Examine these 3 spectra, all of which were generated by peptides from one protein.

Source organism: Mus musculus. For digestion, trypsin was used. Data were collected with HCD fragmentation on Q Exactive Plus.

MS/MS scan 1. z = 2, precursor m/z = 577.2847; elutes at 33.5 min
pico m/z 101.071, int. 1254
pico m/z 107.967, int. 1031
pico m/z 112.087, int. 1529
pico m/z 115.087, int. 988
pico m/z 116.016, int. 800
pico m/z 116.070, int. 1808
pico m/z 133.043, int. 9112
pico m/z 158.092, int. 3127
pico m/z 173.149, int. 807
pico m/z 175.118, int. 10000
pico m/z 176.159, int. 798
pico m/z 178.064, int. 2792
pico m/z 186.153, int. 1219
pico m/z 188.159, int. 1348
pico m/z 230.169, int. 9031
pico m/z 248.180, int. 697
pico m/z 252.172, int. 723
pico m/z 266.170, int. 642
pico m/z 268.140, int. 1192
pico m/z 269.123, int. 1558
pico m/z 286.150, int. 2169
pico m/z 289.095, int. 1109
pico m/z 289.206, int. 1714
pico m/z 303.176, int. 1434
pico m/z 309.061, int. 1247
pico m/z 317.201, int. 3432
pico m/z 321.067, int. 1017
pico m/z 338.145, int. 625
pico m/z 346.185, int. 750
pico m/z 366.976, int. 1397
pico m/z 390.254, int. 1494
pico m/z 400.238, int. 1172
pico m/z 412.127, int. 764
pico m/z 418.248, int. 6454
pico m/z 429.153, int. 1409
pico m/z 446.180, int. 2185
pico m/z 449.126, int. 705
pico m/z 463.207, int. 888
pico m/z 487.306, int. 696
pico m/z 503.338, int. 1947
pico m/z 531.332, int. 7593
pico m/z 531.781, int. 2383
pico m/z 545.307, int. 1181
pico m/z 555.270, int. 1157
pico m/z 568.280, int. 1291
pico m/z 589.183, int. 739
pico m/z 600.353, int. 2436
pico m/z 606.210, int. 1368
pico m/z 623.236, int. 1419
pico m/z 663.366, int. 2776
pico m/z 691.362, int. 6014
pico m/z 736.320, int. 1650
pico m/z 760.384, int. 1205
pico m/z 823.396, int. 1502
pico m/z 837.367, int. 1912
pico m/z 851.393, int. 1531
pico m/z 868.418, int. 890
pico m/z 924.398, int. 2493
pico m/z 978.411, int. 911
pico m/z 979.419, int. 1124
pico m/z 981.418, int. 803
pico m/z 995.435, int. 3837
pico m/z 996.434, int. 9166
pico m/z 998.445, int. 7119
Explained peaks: [(175.118, "y_1+ +R"), (303.176, "y_2+ +Q"), (463.207, "y_3+ +C[Carbamidomethyl]"), (623.236, "y_4+ +C[Carbamidomethyl]"), (736.320, "y_5+ +L"), (837.367, "y_6+ +T"), (317.201, "b_1+ +[TMT6plex]-S"), (418.248, "b_2+ +T"), (531.332, "b_3+ +L"), (691.362, "b_4+ +C[Carbamidomethyl]"), (851.393, "b_5+ +C[Carbamidomethyl]"), (158.092, "y_1-NH3+"), (286.150, "y_2-NH3+"), (446.180, "y_3-NH3+"), (606.210, "y_4-NH3+"), (400.238, "b_2-H2O+"), (289.206, "a_1+"), (390.254, "a_2+"), (503.338, "a_3+"), (663.366, "a_4+"), (823.396, "a_5+"), (568.280, "precursor-H2O++"), (289.095, "C[Carbamidomethyl]Q internal"), (321.067, "C[Carbamidomethyl]C[Carbamidomethyl] internal"), (449.126, "C[Carbamidomethyl]C[Carbamidomethyl]Q internal"), (101.071, "Imm-Q"), (112.087, "Imm-R-NH3"), (133.043, "Imm-C(cam)"), (230.169, "cleaved tag")]
Peptide: [TMT6plex]-STLC[Carbamidomethyl]C[Carbamidomethyl]QR 99%

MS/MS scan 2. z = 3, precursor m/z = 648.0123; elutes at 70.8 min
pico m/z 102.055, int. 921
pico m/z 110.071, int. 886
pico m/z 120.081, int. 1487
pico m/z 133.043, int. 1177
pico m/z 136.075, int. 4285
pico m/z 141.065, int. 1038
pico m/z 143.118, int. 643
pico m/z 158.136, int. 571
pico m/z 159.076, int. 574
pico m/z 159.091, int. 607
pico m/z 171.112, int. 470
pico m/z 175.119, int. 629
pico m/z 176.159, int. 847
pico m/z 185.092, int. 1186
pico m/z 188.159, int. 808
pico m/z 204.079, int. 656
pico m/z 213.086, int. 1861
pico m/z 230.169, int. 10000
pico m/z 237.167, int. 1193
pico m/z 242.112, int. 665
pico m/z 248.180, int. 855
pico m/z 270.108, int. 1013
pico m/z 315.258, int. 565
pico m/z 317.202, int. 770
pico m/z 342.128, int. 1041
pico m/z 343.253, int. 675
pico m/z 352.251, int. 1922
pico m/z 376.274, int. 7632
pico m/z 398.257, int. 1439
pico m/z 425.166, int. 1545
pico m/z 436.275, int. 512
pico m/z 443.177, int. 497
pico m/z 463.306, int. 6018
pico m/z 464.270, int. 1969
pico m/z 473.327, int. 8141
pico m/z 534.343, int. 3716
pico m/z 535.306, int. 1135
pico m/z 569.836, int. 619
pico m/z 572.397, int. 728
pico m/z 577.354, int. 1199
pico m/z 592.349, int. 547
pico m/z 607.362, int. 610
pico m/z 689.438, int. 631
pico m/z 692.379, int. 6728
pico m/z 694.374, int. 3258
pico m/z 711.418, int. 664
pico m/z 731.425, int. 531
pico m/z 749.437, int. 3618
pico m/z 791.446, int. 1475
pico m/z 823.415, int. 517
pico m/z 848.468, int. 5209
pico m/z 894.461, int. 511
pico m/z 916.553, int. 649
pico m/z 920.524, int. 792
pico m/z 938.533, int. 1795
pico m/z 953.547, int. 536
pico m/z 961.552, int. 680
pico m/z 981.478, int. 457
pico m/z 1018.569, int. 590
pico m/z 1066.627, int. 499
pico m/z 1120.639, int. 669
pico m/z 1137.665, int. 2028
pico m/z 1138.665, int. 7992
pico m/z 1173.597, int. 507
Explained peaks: [(376.274, "y_1+ +K[TMT6plex]"), (463.306, "y_2+ +S"), (534.343, "y_3+ +A"), (694.374, "y_4+ +C[Carbamidomethyl]"), (823.415, "y_5+ +E"), (981.478, "y_7+ +GT"), (317.202, "b_1+ +[TMT6plex]-S"), (464.270, "b_2+ +F"), (577.354, "b_3+ +I"), (692.379, "b_4+ +D"), (791.446, "b_5+ +V"), (848.468, "b_6+ +G"), (961.552, "b_7+ +L"), (1018.569, "b_8+ +G"), (436.275, "a_2+"), (102.055, "Imm-E"), (120.081, "Imm-F"), (133.043, "Imm-C(cam)"), (230.169, "cleaved tag")]
Peptide: [TMT6plex]-SFIDVGLGTEC[Carbamidomethyl]ASK[TMT6plex] 99%

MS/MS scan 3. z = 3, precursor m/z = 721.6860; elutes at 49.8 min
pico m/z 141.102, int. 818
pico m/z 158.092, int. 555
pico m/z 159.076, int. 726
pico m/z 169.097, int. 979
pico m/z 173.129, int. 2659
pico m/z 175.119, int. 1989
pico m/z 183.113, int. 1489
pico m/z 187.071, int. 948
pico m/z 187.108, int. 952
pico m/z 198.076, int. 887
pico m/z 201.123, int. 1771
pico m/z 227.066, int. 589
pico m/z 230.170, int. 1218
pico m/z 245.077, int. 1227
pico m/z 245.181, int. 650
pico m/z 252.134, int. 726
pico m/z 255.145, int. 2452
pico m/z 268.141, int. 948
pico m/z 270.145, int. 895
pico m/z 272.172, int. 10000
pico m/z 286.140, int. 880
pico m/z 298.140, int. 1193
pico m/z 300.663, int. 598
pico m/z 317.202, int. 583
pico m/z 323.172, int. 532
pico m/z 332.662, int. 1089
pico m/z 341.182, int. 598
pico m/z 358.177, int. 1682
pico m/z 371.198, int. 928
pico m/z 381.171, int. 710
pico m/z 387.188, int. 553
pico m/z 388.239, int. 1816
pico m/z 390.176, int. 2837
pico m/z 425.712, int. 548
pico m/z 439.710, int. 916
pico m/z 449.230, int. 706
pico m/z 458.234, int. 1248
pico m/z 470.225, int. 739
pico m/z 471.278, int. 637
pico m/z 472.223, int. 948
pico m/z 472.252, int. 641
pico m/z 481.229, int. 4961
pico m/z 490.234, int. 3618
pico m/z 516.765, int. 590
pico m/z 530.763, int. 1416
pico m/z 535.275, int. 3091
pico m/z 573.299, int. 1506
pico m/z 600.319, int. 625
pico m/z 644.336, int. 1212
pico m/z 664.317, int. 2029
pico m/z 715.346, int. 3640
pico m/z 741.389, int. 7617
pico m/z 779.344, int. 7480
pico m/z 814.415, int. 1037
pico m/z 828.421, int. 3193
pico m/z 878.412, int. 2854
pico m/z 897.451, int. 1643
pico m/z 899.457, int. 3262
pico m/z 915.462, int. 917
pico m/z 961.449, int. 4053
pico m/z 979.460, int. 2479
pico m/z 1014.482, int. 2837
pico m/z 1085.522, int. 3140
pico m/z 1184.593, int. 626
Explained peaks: [(175.119, "y_1+ +R"), (272.172, "y_2+ +P"), (472.252, "y_4+ +AE"), (573.299, "y_5+ +T"), (644.336, "y_6+ +A"), (741.389, "y_7+ +P"), (371.198, "y_7++"), (828.421, "y_8+ +S"), (899.457, "y_9+ +A"), (1014.482, "y_10+ +D"), (1085.522, "y_11+ +A"), (1184.593, "y_12+ +V"), (317.202, "b_1+ +[TMT6plex]-S"), (388.239, "b_2+ +A"), (535.275, "b_3+ +M[Oxidation]"), (664.317, "b_4+ +E"), (779.344, "b_5+ +D"), (878.412, "b_6+ +V"), (979.460, "b_7+ +T"), (158.092, "y_1-NH3+"), (255.145, "y_2-NH3+"), (471.278, "b_3-CH4SO+"), (600.319, "b_4-CH4SO+"), (715.346, "b_5-CH4SO+"), (814.415, "b_6-CH4SO+"), (915.462, "b_7-CH4SO+"), (961.449, "b_7-H2O+"), (141.102, "PA-CO internal"), (159.076, "AS internal"), (169.097, "PA internal"), (173.129, "VT-CO internal"), (183.113, "VT-H2O internal"), (187.071, "AD internal"), (201.123, "VT internal"), (227.066, "ED-H2O internal"), (245.077, "ED internal"), (252.134, "PAT-H2O internal"), (270.145, "PAT internal"), (286.140, "VAD internal"), (298.140, "AEP internal"), (341.182, "PATA internal"), (387.188, "TVAD internal"), (470.225, "PATAE internal"), (230.170, "cleaved tag")]
Peptide: [TMT6plex]-SAM[Oxidation]EDVTVADASPATAEPR 99%

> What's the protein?
A-kinase anchor protein 13 (Akap13, E9Q394).